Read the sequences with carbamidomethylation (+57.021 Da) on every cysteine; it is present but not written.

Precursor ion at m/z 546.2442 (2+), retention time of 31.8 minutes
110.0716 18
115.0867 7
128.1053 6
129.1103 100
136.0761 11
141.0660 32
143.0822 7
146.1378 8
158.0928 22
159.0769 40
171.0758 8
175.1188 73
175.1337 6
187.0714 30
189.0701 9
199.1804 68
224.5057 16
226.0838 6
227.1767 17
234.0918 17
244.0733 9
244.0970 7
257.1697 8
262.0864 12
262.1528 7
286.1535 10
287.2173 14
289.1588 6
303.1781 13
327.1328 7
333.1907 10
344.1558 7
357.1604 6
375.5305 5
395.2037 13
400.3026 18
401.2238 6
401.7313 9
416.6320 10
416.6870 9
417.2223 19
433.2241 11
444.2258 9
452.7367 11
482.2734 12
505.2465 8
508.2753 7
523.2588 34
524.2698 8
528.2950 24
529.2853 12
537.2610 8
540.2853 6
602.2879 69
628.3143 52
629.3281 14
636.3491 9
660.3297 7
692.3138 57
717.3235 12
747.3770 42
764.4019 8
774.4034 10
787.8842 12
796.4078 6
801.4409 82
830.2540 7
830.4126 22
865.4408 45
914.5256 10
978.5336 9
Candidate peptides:
* CTIDPNESR (99%)
Modified residues: only the fixed ones | Calculated mass: 1090.4713 Da | Precursor error: +2.3 ppm | Bonds covered: 6 of 8 | Protein match: Obg-like ATPase 1 (OLA1, Q9NTK5) | Location: 55-63 | Termini: one end was not made by the enzyme | Residues whose order the peaks leave open: C1-T2, N6-E7
Explained peaks: 158.0928 = y1-NH3, 175.1188 = y1, 234.0918 = a2, 244.0733 = b2-H2O, 262.0864 = b2, 262.1528 = y2, 357.1604 = b3-H2O, 505.2465 = y4, 602.2879 = y5, 717.3235 = y6, 830.4126 = y7

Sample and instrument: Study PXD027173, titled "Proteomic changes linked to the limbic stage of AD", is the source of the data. The sample derives from Homo sapiens. Experimental condition: material: brain tissue, entorhinal cortex; clinical group: Alzheimer's disease (Braak stage III-IV); extract: NAS-d3 chemical acetylation, unenriched peptides (global proteome and acetylome). The proteins had been digested by trypsin. MS/MS on Q Exactive HF, fragmentation by HCD.